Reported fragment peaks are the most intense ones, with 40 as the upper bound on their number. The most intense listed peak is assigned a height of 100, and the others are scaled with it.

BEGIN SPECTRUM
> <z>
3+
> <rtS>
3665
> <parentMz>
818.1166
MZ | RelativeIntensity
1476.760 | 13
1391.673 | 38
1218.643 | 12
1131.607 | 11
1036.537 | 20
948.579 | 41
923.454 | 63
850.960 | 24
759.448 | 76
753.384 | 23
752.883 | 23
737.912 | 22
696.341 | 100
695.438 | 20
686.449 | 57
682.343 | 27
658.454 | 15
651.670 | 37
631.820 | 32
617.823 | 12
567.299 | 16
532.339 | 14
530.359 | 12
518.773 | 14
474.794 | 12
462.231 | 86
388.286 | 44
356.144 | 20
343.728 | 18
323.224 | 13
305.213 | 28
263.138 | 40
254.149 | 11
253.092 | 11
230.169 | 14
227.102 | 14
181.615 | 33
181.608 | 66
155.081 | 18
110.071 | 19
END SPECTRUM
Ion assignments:
263.138,y2 +PF
695.438,y3 +K[TMTpro]
948.579,y6 +PGV
474.794,y6^2
923.454,b5
462.231,b5^2
1036.537,b6 +L
518.773,b6^2
567.299,b7^2 +P
631.820,b8^2 +E
1391.673,b9 +E
696.341,b9^2
752.883,b10^2 +L
155.081,PG internal
227.102,PE internal
254.149,PGV internal
356.144,PEE internal
530.359,K[TMTpro]P internal
686.449,PGVK[TMTpro] internal
305.213,intact tag
753.384,b10^2+i
Best match: [TMTpro]-RDTMDLPEELPGVK[TMTpro]PF
Probability: 0.99
Elemental formula: C98[13C]14H180N22[15N]4O32S
Theoretical neutral mass: 2451.3329 Da
Explained intensity: 59%
Bonds covered: 8 of 15
Residues whose order the peaks leave open: R1-D5, P11-V13, P15-F16

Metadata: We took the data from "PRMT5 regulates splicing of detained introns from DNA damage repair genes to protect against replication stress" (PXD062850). Taxon: Homo sapiens. The sample: material: Merkel cell carcinoma cells. Digestion of the proteins employed trypsin. The peptide ions were fragmented by HCD; the mass spectrometer was Orbitrap Eclipse.